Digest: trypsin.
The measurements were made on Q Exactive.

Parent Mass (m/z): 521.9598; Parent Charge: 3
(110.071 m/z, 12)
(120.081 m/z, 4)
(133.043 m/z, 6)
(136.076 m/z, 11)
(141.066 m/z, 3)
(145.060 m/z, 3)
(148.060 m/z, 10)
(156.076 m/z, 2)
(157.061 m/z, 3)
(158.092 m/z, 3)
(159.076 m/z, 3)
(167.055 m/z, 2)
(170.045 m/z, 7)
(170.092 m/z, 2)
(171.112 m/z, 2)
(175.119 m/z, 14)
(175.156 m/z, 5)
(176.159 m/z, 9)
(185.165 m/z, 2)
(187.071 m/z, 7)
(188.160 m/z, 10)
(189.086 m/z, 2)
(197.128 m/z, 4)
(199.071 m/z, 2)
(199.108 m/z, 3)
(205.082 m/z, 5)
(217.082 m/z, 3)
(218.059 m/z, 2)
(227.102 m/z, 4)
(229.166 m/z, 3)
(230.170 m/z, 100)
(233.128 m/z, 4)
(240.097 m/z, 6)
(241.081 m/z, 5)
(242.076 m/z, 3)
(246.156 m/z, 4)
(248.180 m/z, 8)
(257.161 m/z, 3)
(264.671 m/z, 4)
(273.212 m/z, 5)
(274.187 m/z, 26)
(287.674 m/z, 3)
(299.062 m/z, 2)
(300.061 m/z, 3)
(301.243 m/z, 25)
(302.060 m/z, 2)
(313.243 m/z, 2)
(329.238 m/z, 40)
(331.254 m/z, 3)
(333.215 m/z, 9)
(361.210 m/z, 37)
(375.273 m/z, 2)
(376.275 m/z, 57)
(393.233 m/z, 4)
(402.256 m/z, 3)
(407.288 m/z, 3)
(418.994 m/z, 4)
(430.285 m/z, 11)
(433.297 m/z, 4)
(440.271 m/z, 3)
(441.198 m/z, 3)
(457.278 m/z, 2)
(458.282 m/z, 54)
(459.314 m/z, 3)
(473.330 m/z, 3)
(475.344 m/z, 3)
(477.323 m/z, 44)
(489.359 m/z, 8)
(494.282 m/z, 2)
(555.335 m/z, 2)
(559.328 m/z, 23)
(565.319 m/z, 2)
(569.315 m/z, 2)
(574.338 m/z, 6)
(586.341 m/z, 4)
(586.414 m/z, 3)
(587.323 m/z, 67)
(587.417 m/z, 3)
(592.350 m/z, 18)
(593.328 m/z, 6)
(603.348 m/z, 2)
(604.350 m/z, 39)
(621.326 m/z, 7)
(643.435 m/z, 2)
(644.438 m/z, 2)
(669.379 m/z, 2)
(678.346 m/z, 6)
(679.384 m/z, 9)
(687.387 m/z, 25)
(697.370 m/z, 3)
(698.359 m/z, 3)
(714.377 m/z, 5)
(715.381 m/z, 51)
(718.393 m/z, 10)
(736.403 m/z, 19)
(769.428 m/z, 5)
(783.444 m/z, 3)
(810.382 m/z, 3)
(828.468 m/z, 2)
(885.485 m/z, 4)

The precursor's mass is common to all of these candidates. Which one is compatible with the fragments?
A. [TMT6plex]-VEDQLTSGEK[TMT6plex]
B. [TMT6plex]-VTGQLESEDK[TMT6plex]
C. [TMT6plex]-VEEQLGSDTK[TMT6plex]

C, peptide [TMT6plex]-VEEQLGSDTK[TMT6plex]. The counts of b and y ions that match are 3 for A, 4 for B and 11 for C.

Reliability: near certain, 99%
Peak assignments:
int. GS 145.060
int. LG 171.112
int. DT-28 189.086
int. DT-18 199.071
int. DT 217.082
tag ion 230.170
y3-18^2+ 287.674
a1 301.243
b1 329.238
y1 376.275
a2 430.285
b2-18 440.271
b2 458.282
y2-18 459.314
y2 477.323
a3 559.328
b3-18 569.315
y3-18 574.338
b3 587.323
y3 592.350
y4 679.384
a4 687.387
b4-18 697.370
b4-17 698.359
b4 715.381
y5-18 718.393
y5 736.403
b5 828.468
b6 885.485